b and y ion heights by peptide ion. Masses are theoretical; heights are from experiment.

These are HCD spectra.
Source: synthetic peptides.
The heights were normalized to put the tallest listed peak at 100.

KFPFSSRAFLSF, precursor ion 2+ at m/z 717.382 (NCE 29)
'166.086': 6 y1
'253.118': 12 y2
'276.171': 30 b2
'366.202': 1 y3
'373.223': 1 b3
'513.271': 1 y4
'520.292': 1 b4
'531.274': 1 y9++
'534.785': 2 b9++
'579.801': 44 y10++
'591.327': 7 b10++
'607.324': 1 b5
'634.843': 6 b11++
'653.335': 16 y11++
'740.409': 1 y6
'827.441': 3 y7
'850.457': 1 b7
'914.473': 12 y8
'921.494': 1 b8
'1061.542': 10 y9
'1068.562': 1 b9
'1158.594': 100 y10
'1181.647': 2 b10
'1305.663': 10 y11

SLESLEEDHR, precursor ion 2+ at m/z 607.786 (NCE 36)
'175.119': 30 y1
'201.123': 53 b2
'312.178': 100 y2
'330.166': 15 b3
'399.691': 3 y6++
'417.198': 3 b4
'427.205': 9 y3
'556.247': 20 y4
'685.290': 37 y5
'798.374': 19 y6
'885.406': 52 y7
'1014.449': 45 y8

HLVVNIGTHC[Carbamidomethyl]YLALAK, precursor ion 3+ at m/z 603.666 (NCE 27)
'147.113': 20 y1
'218.150': 20 y2
'251.150': 64 b2
'331.234': 4 y3
'350.219': 8 b3
'402.271': 5 y4
'449.287': 2 b4
'486.275': 7 b9++
'488.258': 16 y8++
'515.355': 1 y5
'538.781': 6 y9++
'563.330': 9 b5
'566.290': 9 b10++
'567.292': 6 y10++
'623.834': 6 y11++
'647.822': 12 b11++
'676.414': 4 b6
'678.419': 5 y6
'680.856': 11 y12++
'704.364': 24 b12++
'730.390': 28 y13++
'733.436': 2 b7
'739.882': 52 b13++
'779.924': 100 y14++
'796.424': 14 b14++
'831.943': 5 b15++
'834.483': 6 b8
'836.466': 40 y15++
'838.449': 15 y7
'975.508': 7 y8
'1076.556': 2 y9
'1133.577': 10 y10
'1246.661': 2 y11

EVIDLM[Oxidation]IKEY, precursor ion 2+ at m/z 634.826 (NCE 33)
'182.081': 39 y1
'229.118': 100 b2
'311.124': 7 y2
'342.202': 8 b3
'406.715': 8 y6++
'439.219': 100 y3
'457.229': 7 b4
'520.770': 8 y8++
'552.303': 50 y4
'570.305': 4 y9++
'570.313': 4 b5
'699.338': 54 y5
'717.349': 6 b6
'812.422': 38 y6
'830.433': 4 b7
'927.449': 78 y7
'958.528': 3 b8
'1040.533': 50 y8

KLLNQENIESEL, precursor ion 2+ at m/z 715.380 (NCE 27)
'132.102': 15 y1
'242.186': 5 b2
'261.145': 17 y2
'348.177': 31 y3
'355.270': 19 b3
'363.711': 1 b6++
'420.732': 18 b7++
'469.313': 5 b4
'477.219': 9 y4
'477.274': 21 b8++
'541.796': 22 b9++
'585.312': 16 b10++
'590.303': 3 y5
'597.372': 9 b5
'649.833': 6 b11++
'704.346': 2 y6
'726.414': 18 b6
'840.457': 56 b7
'953.541': 89 b8
'961.447': 1 y8
'1075.490': 3 y9
'1082.584': 100 b9
'1169.616': 42 b10
'1188.574': 1 y10
'1298.659': 24 b11